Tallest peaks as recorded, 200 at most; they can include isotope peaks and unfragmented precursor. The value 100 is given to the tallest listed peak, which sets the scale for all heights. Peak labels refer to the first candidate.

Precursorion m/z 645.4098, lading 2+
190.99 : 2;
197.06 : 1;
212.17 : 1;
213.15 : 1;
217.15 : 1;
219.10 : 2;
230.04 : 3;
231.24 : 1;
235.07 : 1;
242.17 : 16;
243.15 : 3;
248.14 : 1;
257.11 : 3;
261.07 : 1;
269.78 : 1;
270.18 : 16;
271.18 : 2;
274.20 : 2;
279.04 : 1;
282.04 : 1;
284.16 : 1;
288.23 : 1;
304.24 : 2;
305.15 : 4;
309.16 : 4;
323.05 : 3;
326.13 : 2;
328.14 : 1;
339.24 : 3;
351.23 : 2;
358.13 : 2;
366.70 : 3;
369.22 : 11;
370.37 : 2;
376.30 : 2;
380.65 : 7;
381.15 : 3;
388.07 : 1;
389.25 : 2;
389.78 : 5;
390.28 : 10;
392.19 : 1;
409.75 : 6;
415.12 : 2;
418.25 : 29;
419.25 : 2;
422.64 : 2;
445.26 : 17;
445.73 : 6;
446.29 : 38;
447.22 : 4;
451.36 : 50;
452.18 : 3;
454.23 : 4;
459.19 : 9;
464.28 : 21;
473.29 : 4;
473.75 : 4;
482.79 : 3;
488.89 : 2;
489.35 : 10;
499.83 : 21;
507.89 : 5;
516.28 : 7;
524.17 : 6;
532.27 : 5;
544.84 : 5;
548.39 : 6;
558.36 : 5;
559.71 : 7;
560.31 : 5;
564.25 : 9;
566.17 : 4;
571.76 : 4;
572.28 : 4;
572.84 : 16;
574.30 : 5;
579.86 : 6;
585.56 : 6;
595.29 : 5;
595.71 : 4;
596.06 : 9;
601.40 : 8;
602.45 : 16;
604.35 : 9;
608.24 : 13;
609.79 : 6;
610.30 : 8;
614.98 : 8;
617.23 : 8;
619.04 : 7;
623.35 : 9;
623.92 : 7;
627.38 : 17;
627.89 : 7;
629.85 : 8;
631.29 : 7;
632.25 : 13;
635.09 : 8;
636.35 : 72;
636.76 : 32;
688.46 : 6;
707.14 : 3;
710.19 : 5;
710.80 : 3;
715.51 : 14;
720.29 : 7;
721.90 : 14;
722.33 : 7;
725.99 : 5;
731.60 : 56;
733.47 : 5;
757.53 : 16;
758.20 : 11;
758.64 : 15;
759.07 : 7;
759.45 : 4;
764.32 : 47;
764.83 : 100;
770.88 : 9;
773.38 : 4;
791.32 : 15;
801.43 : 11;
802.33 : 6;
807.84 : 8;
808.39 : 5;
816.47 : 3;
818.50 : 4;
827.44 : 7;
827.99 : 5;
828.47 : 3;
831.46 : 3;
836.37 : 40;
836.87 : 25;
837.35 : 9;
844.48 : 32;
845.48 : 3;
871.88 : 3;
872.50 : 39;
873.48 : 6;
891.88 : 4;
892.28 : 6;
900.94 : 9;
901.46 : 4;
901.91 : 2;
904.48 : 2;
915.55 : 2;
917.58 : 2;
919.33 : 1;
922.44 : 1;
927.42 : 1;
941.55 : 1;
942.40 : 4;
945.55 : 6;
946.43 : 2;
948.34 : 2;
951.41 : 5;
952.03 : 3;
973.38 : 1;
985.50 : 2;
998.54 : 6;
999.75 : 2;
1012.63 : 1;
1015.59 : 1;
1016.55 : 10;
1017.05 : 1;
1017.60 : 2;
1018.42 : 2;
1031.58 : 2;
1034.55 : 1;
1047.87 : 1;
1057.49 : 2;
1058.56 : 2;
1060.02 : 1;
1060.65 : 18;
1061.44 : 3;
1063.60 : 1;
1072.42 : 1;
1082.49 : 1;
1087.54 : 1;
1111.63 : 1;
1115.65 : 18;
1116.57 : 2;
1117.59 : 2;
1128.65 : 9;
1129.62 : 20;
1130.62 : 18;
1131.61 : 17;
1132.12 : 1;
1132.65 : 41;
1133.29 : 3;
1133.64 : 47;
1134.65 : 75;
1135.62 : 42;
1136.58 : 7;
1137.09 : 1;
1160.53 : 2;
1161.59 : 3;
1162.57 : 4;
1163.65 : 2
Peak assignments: y4 (446.29); y6 (688.46); y7 (801.43); y8 (872.50); b1 (418.25); b2 (489.35); b3 (602.45); b4 (715.51); b5 (844.48); b6 (945.55); b7 (1016.55); b8 (1115.65); y2-NH3 (257.11); b7-H2O (998.54); a1 (390.28); precursor-H2O++ (636.35); b1 isotope (419.25); y4 isotope (447.22); y7 isotope (802.33); b5 isotope (845.48); y8 isotope (873.48); b6 isotope (946.43); b8 isotope (1116.57)
Candidate: [TMTpro]-LALLETAVR
ID confidence: high, 99%
Formula: C52[13C]7H105N13[15N]2O16
Theoretical neutral mass: 1288.8039 Da
Matched intensity: 20%
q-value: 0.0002
Protein match: Transcriptional regulator, TetR family (KY5_1072, A0A291Q2V2)
Position in protein: 54-62
Protein's organism: Streptomyces formicae
Precursor neutral mass: 1288.805 Da

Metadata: The origin of the sample is Streptomyces formicae. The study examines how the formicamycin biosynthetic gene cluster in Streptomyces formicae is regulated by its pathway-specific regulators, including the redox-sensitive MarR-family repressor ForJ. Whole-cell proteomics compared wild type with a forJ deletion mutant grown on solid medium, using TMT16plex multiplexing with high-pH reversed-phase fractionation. Sample details: material: whole-cell biomass; medium: SFM agar; time: 5 days growth. Digest: trypsin. Tandem mass spectra were obtained on Orbitrap Eclipse by means of CID fragmentation. Fragment m/z values are accurate only to about 0.5.